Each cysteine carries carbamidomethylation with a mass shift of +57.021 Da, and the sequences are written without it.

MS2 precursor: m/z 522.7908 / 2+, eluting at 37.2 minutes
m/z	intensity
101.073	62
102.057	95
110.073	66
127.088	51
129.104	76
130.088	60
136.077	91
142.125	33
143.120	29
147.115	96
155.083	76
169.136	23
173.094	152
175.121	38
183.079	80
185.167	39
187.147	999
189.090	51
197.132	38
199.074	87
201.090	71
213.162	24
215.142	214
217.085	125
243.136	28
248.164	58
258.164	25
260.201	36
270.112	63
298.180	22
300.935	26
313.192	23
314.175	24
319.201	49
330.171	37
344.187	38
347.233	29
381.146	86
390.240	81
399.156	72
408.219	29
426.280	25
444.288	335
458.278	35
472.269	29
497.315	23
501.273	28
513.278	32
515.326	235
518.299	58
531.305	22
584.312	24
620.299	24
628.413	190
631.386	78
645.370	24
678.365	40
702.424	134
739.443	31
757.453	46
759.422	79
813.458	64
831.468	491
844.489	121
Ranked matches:
1. EASELAPSLK (prob. 99%)
Formula: C45H77N11O17; Precursor error: +16.4 ppm; Explained intensity: 35%; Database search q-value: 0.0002; Precursor neutral mass: 1043.567 Da
Labelled peaks:
444.288 → y4
515.326 → y5
628.413 → y6
173.094 → a2
844.489 → y8
147.115 → y1
102.057 → a1
183.079 → b2-H2O
129.104 → y1-H2O
399.156 → b4-H2O
201.090 → b2
270.112 → b3-H2O
130.088 → y1-NH3
757.453 → y7
330.171 → int(SEL)
260.201 → y2
739.443 → y7-H2O
347.233 → y3
258.164 → y5^2
426.280 → y4-H2O
314.175 → int(ELA)
497.315 → y5-H2O
298.180 → int(PSL)
Probably co-isolated: TIEALQAATK (2+), giving b2 215.142, y2 248.164, y3 319.201, b3 344.187, y4 390.240, y5 518.299, y6 631.386, y7 702.424, y8 831.468

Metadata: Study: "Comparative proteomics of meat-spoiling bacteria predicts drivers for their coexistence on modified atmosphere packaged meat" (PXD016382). Conditions of this sample: material: bacterial cells; medium: meat simulation medium; time: exponential growth phase. Digestion protease: trypsin. Spectra were acquired by HCD fragmentation; the instrument was Q Exactive HF-X.